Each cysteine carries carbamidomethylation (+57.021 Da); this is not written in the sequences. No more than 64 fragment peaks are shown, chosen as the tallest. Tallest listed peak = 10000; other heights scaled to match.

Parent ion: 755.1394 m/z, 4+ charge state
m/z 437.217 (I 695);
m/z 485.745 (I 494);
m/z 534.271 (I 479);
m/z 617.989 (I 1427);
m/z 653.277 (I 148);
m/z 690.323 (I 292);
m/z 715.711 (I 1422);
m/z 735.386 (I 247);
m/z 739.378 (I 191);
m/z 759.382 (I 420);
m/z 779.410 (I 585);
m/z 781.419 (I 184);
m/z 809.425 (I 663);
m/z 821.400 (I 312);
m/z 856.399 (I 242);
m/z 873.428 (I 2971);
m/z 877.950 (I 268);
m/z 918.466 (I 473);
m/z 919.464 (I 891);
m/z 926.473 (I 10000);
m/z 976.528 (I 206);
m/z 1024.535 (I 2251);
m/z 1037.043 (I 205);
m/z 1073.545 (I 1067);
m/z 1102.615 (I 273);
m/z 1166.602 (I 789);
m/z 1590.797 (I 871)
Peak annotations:
690.323: y7
1073.545: y11
821.400: y16^2
877.950: y17^2 +I
926.473: y18^2 +P
617.989: y18^3
1024.535: y20^2 +PV
715.711: y21^3 +P
759.382: b7
873.428: b8 +N
437.217: b8^2
485.745: b9^2 +P
534.271: b10^2 +P
1166.602: b11 +V
1037.043: b19^2
919.464: b27^3
809.425: b8-CH4SO
856.399: b8-NH3
Suggested sequence: SSLRPAM[Oxidation]NPPVPIAERPDKPSAGAGQDSR, 0.90
Chemical formula: C126H209N41O43S
Calculated monoisotopic mass: 3016.5149 Da
Matched intensity: 89%
Bonds covered: 11 of 28
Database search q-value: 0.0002
From protein: Casein kinase 1-like protein 8 (CKL8, Q9LSX4)
Neutral mass: 3016.528 Da

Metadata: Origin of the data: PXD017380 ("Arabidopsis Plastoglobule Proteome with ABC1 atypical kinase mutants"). Species of origin: Arabidopsis thaliana. Sample conditions: strain: Col-0; time: 2.5 weeks growth; medium: soil, 16 hour photoperiod. Digestion of the proteins employed trypsin. These spectra were measured on Q Exactive.